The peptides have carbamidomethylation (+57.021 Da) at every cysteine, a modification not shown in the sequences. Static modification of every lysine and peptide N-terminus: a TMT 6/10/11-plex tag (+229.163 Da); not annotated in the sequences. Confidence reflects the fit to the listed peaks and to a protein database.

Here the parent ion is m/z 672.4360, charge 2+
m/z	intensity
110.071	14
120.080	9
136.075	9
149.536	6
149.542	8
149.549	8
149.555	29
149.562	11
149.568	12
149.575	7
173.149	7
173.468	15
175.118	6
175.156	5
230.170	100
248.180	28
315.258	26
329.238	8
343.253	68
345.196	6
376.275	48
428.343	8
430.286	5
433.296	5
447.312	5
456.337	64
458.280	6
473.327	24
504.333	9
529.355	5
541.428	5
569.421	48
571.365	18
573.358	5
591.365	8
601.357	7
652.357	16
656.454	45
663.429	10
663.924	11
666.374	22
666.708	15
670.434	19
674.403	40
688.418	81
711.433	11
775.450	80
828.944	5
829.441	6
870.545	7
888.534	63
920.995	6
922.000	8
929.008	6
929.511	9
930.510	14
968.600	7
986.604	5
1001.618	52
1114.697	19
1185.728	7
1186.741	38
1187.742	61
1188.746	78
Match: LIISPSQK
Confidence in the match: secure
Matched intensity: 53% | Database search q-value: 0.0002 | Protein match: 5'-3' exoribonuclease 1 (CTHT_0028500, G0S7R0) | Organism: Chaetomium thermophilum | Neutral mass: 1342.857 Da
Explained peaks:
- 230.17: cleaved tag
- 315.26: a1
- 343.25: b1
- 376.28: y1
- 428.34: a2
- 456.34: b2
- 504.33: y2
- 541.43: a3
- 569.42: b3
- 573.36: y3-H2O
- 591.37: y3
- 656.45: b4
- 663.43: precursor-H2O++
- 663.92: precursor-NH3++
- 688.42: y4
- 775.45: y5
- 888.53: y6
- 968.60: b7
- 1001.62: y7

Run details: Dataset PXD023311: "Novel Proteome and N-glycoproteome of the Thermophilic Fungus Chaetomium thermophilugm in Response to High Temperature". Taxonomy: Thermochaetoides thermophila. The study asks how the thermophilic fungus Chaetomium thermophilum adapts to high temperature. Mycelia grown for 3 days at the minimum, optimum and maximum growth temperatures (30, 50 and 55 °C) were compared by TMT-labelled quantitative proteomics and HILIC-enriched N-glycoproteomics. Mycelium ground in liquid nitrogen, phenol extraction, trypsin digestion, TMT-10plex labelling, high-pH reversed-phase fractionation; HILIC glycopeptide enrichment with PNGase F deglycosylation; nanoLC-MS/MS data-dependent acquisition on Orbitrap. The sample: strain: CGMCC 3.17990; material: mycelium; medium: CCM medium; time: 3 days growth; temperature: 30, 50 and 55 °C mixed in one TMT set; fraction: 10. Protease: trypsin. Acquisition: HCD on Q Exactive Plus.